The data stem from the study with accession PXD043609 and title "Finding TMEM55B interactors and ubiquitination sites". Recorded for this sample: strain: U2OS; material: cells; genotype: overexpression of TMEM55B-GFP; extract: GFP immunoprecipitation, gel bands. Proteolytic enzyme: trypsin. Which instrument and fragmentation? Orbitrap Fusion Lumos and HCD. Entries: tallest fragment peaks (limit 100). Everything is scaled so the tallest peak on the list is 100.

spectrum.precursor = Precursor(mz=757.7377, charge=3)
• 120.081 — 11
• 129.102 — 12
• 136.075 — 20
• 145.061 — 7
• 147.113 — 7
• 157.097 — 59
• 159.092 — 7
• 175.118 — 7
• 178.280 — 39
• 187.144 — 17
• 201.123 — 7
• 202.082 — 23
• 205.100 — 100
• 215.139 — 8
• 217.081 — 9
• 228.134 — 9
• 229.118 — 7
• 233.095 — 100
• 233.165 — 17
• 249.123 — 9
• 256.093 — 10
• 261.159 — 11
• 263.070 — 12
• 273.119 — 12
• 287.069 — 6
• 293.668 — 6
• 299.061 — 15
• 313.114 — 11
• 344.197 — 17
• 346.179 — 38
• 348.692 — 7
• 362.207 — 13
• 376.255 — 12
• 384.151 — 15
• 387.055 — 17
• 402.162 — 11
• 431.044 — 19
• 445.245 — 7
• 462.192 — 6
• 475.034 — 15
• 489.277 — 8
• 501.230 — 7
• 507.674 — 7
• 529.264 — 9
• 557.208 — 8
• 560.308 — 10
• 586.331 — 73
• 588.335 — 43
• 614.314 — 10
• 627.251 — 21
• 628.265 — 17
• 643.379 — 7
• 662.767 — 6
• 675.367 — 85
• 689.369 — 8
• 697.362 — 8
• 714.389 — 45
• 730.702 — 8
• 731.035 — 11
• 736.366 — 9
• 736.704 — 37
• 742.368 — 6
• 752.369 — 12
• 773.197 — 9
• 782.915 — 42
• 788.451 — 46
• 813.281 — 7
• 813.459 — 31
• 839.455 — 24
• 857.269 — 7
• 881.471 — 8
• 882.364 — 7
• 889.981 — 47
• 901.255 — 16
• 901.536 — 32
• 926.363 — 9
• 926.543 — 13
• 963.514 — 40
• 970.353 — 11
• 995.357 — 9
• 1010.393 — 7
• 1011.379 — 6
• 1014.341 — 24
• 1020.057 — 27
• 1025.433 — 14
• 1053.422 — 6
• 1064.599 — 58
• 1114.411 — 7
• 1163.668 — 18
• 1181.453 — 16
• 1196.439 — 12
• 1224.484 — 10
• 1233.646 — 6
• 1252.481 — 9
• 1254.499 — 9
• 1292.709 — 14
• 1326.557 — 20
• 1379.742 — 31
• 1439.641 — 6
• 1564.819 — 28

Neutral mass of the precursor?
Taking the proton mass 1.00728 off the m/z and then multiplying by 3 gives 2270.191 Da.

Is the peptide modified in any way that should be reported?
None to report.

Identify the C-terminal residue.
K, that is, lysine.

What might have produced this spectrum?
TMLFTIGQSEVYLISPDTKK [99%]

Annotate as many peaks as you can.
[(120.081, "F immonium"), (129.102, "y1-H2O"), (136.075, "Y immonium"), (147.113, "y1"), (187.144, "internal TI-CO"), (201.123, "internal IS"), (205.100, "a2"), (215.139, "internal TI"), (217.081, "internal SE"), (229.118, "internal EV"), (233.095, "b2"), (233.165, "internal LF-CO"), (249.123, "internal FT"), (261.159, "internal LF"), (273.119, "internal GQS"), (344.197, "internal LFT-H2O"), (346.179, "b3"), (362.207, "internal LFT"), (376.255, "y3"), (402.162, "internal GQSE"), (588.335, "y5"), (675.367, "y6"), (689.369, "b6-H2O"), (782.915, "y14++"), (788.451, "y7"), (839.455, "y15++"), (881.471, "y16-NH3++"), (889.981, "y16++"), (901.536, "y8"), (963.514, "y17++"), (1020.057, "y18++"), (1064.599, "y9"), (1163.668, "y10"), (1292.709, "y11"), (1379.742, "y12"), (1564.819, "y14")]

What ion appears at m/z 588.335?
Ion: y5. m/z: 588.335. Corresponds to the last 5 residues (PDTKK), charge 1+.

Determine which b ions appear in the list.
b2 and b3.

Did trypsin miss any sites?
Number missed: 1, directly after K19.